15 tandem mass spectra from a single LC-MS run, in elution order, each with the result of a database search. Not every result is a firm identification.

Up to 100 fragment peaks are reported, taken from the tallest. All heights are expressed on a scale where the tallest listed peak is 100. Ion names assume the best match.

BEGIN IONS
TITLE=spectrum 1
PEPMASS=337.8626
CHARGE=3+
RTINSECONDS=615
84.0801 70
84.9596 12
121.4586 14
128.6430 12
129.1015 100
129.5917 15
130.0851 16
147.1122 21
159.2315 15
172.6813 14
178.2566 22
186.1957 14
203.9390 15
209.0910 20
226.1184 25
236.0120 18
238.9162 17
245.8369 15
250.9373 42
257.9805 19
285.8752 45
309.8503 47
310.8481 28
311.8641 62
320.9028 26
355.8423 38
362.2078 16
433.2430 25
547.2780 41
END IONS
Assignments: none
Interpretation: unidentified

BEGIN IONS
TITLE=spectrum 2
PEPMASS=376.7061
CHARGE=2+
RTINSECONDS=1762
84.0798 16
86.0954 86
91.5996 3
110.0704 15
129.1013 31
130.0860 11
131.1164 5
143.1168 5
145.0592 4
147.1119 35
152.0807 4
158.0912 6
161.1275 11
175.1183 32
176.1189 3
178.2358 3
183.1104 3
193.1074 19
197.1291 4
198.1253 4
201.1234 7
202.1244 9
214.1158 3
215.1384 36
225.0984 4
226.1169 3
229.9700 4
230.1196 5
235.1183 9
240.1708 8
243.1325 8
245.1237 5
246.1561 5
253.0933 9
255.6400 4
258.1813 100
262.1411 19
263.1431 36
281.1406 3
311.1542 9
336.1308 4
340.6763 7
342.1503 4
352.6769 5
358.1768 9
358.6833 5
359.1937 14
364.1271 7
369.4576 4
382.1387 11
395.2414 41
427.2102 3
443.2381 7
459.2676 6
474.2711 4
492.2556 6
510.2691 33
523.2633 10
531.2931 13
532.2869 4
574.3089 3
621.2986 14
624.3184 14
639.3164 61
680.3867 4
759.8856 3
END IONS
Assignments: none
Interpretation: no reliable match

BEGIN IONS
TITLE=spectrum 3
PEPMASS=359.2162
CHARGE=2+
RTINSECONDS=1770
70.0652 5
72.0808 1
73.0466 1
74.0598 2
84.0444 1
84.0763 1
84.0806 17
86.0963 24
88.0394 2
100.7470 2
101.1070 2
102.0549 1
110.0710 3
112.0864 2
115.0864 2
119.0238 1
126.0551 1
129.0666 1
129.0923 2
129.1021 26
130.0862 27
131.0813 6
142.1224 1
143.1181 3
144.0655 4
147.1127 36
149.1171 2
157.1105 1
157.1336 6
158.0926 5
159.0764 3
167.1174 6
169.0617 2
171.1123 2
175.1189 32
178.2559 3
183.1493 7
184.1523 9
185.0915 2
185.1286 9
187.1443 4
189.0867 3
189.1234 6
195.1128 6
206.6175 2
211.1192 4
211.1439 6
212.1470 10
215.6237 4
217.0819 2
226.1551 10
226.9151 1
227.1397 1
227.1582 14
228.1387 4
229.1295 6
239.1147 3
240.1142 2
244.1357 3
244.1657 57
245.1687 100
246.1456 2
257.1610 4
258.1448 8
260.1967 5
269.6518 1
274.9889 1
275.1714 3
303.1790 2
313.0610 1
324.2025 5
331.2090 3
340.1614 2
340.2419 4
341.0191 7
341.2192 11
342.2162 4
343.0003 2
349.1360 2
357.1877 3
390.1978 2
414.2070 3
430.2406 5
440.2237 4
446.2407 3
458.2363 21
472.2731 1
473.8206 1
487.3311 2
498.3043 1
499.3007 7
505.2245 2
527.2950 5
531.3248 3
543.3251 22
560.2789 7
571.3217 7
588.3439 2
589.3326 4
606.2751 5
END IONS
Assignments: none
Interpretation: no confident match

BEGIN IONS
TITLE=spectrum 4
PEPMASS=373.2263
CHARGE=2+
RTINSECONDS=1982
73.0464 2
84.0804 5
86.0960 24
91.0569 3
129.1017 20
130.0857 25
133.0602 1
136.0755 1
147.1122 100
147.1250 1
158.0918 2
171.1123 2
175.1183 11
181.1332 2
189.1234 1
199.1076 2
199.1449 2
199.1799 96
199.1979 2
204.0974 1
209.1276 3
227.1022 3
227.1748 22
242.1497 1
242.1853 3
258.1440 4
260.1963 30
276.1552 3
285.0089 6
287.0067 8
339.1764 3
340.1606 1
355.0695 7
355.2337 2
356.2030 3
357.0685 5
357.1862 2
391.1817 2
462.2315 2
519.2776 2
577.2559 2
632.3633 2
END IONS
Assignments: none
Interpretation: no peptide assigned

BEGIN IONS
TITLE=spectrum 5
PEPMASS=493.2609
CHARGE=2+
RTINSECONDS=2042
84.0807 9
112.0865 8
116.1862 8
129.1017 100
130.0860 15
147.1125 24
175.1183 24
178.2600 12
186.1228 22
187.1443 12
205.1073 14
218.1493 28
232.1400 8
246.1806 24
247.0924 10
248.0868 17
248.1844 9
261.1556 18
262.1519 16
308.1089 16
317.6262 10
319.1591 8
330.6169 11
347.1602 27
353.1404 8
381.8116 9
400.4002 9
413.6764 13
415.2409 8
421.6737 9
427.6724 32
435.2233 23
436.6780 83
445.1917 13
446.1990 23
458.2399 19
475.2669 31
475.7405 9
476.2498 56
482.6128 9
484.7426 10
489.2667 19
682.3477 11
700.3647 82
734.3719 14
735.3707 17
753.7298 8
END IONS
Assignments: none
Interpretation: unknown

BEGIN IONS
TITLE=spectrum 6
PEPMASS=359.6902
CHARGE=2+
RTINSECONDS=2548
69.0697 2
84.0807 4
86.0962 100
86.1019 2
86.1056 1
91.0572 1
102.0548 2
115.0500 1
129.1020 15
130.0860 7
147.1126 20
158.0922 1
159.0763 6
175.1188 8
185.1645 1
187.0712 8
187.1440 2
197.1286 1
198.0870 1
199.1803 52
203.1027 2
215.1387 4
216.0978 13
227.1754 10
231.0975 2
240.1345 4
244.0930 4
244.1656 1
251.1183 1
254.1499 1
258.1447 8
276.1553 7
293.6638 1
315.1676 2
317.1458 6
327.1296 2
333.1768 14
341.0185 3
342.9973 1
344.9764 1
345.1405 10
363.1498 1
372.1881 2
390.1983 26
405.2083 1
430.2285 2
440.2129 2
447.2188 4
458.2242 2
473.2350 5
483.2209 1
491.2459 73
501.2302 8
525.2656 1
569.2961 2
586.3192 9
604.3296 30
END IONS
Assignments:
147.1126	y1 +K
276.1553	y2 +E
333.1768	y3 +G
315.1676	b3 +KGE
129.1020	y1-H2O
130.0860	y1-NH3
258.1447	y2-H2O
84.0807	Imm-K-NH3
102.0548	Imm-E
Interpretation: KGEAGEK
Certainty: 25%
Other candidates: GEKGAEK, probability 20%; KAEGDAK, probability 10%
Different peptides fit this precursor.

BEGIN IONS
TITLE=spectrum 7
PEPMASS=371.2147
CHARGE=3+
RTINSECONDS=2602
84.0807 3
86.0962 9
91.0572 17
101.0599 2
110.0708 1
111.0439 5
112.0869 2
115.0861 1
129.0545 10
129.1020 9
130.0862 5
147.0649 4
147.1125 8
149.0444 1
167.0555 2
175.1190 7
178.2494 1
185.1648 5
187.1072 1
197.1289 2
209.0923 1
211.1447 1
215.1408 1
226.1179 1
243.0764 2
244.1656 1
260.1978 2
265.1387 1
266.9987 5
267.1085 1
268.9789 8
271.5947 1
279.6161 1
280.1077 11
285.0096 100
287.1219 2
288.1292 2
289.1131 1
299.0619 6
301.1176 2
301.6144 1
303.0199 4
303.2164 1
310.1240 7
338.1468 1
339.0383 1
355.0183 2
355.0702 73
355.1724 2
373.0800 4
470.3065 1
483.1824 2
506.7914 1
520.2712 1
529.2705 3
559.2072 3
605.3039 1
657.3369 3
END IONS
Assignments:
147.1125	y1 +K
260.1978	y2 +I
520.2712	y4 +EM
657.3369	y5 +H
506.7914	y8 2+ +LNK
129.1020	y1-H2O
130.0862	y1-NH3
185.1648	a2
84.0807	Imm-K-NH3
86.0962	Imm-L/I
110.0708	Imm-H
Interpretation: VLNKHEMIK
Certainty: 80%

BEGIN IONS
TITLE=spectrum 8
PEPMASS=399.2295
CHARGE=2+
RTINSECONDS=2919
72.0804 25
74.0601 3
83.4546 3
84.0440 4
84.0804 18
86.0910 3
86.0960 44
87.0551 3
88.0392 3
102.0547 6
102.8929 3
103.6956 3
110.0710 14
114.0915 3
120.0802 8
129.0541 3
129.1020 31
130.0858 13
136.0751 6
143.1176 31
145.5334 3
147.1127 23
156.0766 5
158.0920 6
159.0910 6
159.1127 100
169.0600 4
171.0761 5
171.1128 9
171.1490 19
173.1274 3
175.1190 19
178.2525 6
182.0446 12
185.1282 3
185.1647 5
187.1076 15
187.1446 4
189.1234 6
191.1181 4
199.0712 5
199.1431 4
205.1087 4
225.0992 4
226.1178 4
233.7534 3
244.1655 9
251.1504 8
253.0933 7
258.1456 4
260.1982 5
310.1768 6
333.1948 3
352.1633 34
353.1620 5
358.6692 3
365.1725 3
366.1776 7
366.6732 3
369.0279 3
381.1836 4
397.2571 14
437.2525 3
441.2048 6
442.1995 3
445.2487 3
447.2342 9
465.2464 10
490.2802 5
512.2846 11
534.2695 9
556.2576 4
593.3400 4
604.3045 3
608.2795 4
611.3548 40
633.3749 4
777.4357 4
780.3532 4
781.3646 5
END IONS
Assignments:
147.1127	y1 +K
260.1982	y2 +I
397.2571	y3 +H
512.2846	y4 +D
611.3548	y5 +V
187.1076	b2 +SV
129.1020	y1-H2O
130.0858	y1-NH3
593.3400	y5-H2O
159.1127	a2
171.1490	internal-VV-CO
199.1431	internal-VV
225.0992	internal-DH-CO
251.1504	internal-HI
253.0933	internal-DH
352.1633	internal-VDH
366.1776	internal-DHI
465.2464	internal-VDHI
72.0804	Imm-V
84.0804	Imm-K-NH3
86.0960	Imm-L/I
88.0392	Imm-D
110.0710	Imm-H
Interpretation: SVVDHIK
Certainty: 80%

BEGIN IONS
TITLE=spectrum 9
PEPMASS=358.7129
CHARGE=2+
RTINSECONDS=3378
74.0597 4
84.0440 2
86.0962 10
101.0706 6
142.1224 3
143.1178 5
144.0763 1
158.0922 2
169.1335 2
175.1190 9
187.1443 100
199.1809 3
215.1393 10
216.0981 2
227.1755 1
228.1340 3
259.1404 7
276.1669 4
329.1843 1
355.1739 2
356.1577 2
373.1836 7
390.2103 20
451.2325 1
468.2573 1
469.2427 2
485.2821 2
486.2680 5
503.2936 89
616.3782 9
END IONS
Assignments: none
Interpretation: unidentified

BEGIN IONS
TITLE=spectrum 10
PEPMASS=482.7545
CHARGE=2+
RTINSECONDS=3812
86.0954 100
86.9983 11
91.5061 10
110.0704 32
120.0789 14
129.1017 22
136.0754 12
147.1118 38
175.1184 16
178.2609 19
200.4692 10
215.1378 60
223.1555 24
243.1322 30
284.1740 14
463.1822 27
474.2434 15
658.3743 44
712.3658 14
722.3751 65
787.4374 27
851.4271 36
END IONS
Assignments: none
Interpretation: no reliable match

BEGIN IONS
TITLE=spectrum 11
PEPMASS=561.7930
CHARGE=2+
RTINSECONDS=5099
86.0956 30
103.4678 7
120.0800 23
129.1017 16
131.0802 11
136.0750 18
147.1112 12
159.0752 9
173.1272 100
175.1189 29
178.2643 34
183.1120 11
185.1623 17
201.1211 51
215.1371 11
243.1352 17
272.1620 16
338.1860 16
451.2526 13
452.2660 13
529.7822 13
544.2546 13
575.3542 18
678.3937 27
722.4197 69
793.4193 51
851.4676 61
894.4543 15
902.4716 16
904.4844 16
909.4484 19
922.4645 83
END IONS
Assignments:
175.1189	y1 +R
338.1860	y2 +Y
678.3937	y5 +LNL
793.4193	y6 +D
922.4645	y7 +E
201.1211	b2 +SL
183.1120	b2-H2O
173.1272	a2
215.1371	internal-LE-CO
243.1352	internal-LE
86.0956	Imm-L/I
136.0750	Imm-Y
Interpretation: SLEDLNLYR
Certainty: 90%
Modified residues: none

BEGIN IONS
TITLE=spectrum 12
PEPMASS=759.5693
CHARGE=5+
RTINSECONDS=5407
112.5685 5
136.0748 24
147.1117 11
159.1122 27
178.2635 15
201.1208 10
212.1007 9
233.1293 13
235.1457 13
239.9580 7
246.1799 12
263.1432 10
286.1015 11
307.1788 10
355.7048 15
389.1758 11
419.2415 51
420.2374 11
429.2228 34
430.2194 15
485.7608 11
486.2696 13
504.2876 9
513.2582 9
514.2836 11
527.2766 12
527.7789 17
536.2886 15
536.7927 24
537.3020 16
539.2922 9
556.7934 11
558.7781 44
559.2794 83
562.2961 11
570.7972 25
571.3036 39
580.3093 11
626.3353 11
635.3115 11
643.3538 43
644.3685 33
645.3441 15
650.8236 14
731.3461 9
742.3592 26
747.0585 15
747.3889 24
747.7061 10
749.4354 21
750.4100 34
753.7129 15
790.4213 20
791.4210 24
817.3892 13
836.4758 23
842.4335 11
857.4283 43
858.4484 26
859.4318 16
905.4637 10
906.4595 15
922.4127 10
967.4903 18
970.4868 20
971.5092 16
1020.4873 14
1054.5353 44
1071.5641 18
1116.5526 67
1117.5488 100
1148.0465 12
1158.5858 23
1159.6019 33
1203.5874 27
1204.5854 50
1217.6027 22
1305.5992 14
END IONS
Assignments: none
Interpretation: no reliable match

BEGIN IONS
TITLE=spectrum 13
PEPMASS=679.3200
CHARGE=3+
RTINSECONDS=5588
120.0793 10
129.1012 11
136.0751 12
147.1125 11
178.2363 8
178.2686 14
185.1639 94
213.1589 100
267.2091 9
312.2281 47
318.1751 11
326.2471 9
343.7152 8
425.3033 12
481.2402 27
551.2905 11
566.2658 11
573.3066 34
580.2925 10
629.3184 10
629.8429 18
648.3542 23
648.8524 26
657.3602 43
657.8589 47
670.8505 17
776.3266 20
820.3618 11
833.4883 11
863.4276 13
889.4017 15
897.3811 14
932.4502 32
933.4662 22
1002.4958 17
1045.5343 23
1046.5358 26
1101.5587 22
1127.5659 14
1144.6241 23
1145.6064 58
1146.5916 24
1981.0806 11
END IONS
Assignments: none
Interpretation: unassigned

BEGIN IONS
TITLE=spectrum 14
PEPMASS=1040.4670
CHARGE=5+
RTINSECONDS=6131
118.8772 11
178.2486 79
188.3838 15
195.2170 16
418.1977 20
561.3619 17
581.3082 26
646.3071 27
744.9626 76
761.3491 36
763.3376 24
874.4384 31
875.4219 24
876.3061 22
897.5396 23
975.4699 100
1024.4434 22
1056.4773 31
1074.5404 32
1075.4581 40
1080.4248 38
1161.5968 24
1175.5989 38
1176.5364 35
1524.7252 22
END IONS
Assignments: none
Interpretation: none found

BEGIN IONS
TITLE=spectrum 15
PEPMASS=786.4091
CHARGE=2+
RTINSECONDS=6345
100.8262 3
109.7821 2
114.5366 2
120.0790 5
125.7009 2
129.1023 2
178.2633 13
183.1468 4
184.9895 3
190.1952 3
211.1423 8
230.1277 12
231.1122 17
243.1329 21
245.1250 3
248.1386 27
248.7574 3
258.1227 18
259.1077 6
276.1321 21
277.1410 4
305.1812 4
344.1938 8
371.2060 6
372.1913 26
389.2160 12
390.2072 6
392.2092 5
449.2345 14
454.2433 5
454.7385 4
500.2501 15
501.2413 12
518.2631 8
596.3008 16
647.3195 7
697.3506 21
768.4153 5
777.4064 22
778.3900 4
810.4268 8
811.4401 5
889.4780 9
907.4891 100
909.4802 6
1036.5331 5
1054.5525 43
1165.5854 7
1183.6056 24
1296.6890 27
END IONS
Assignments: none
Interpretation: none found

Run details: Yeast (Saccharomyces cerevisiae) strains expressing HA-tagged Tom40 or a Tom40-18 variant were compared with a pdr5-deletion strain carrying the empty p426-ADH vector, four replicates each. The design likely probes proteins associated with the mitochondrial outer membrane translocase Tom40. Sample details: organism: Saccharomyces cerevisiae. Digestion was done with trypsin. Fragmentation technique: HCD.